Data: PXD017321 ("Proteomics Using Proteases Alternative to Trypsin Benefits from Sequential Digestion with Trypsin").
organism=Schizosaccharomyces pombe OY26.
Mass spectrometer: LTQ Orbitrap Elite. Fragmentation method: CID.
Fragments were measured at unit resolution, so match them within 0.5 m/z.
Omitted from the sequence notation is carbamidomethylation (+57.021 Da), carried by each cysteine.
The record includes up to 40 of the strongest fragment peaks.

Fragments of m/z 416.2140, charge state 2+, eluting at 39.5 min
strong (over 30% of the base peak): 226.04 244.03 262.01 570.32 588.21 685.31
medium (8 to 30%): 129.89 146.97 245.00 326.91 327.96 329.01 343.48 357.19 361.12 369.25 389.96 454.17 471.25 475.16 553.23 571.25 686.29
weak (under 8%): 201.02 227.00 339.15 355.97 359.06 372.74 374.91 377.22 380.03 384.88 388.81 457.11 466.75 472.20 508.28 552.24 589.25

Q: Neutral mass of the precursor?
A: Taking the proton mass 1.00728 off the m/z and then multiplying by 2 gives 830.413 Da.

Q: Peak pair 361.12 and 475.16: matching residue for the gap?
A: Here the gap is 114.04, a match for asparagine (N) with its residue mass of 114.04.

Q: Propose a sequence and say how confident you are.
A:
#1 DKINVDQ | secure

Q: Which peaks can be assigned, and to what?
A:
146.97: y1
262.01: y2
361.12: y3
475.16: y4
588.21: y5
244.03: b2
357.19: b3
471.25: b4
570.32: b5
685.31: b6
457.11: y4-H2O
226.04: b2-H2O
339.15: b3-H2O
454.17: b4-NH3
552.24: b5-H2O
553.23: b5-NH3
472.20: b4 M+1
589.25: y5 M+1
686.29: b6 M+1

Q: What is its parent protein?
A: Small ribosomal subunit protein eS17B (rps1702, Q9P7J6), residues 94 to 100.